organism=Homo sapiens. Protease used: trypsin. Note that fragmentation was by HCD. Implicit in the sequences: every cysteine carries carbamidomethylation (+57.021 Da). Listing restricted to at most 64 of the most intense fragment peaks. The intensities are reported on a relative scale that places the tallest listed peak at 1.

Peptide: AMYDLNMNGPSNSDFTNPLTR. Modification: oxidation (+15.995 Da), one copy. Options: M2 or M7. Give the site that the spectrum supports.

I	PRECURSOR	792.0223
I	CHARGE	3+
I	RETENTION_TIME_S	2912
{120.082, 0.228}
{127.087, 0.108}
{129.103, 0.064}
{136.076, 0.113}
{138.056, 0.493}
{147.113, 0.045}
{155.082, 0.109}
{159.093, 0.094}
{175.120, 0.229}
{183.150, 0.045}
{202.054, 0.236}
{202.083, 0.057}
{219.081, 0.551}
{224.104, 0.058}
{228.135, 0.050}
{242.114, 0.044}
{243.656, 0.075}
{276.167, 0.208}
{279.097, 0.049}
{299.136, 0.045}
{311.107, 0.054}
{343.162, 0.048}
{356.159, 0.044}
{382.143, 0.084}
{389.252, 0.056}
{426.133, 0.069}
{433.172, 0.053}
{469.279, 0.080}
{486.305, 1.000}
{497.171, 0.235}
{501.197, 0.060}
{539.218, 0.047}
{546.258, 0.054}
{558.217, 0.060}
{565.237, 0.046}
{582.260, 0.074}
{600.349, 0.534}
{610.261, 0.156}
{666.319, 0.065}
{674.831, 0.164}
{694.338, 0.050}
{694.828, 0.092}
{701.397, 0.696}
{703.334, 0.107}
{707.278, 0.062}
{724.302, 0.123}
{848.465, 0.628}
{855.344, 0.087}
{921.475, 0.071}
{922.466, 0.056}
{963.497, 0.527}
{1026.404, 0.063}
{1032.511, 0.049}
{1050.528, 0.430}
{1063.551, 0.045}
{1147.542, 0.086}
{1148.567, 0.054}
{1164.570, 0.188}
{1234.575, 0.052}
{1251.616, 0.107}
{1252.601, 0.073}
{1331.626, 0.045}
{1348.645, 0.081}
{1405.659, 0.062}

The ions b2 at 219.081, b4 at 497.171 and b5 at 610.261 fit M2 and not M7. The modification lies on M2, hence AM[Oxidation]YDLNMNGPSNSDFTNPLTR.

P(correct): 99%
Annotated peaks: 175.120 is y1 +R, 276.167 is y2 +T, 389.252 is y3 +L, 486.305 is y4 +P, 243.656 is y4++, 600.349 is y5 +N, 701.397 is y6 +T, 848.465 is y7 +F, 963.497 is y8 +D, 1050.528 is y9 +S, 1164.570 is y10 +N, 1348.645 is y12 +PS, 674.831 is y12++, 703.334 is y13++ +G, 219.081 is b2 +AM[Oxidation], 382.143 is b3 +Y, 497.171 is b4 +D, 610.261 is b5 +L, 724.302 is b6 +N, 855.344 is b7 +M, 1026.404 is b9 +NG, 469.279 is y4-NH3, 1032.511 is y9-H2O, 1147.542 is y10-NH3, 1234.575 is y11-NH3, 1331.626 is y12-NH3, 666.319 is y12-NH3++, 694.338 is y13-H2O++, 694.828 is y13-NH3++, 155.082 is b2-CH4SO, 433.172 is b4-CH4SO, 546.258 is b5-CH4SO, 707.278 is b6-NH3, 582.260 is a5, 202.083 is internal SN, 224.104 is internal GPS-H2O, 228.135 is internal LN, 242.114 is internal GPS, 279.097 is internal YD, 299.136 is internal PSN, 311.107 is internal M[Oxidation]Y, 343.162 is internal DLN, 356.159 is internal NGPS, 426.133 is internal M[Oxidation]YD, 501.197 is internal PSNSD, 539.218 is internal M[Oxidation]YDL, 120.082 is F immonium, 136.076 is Y immonium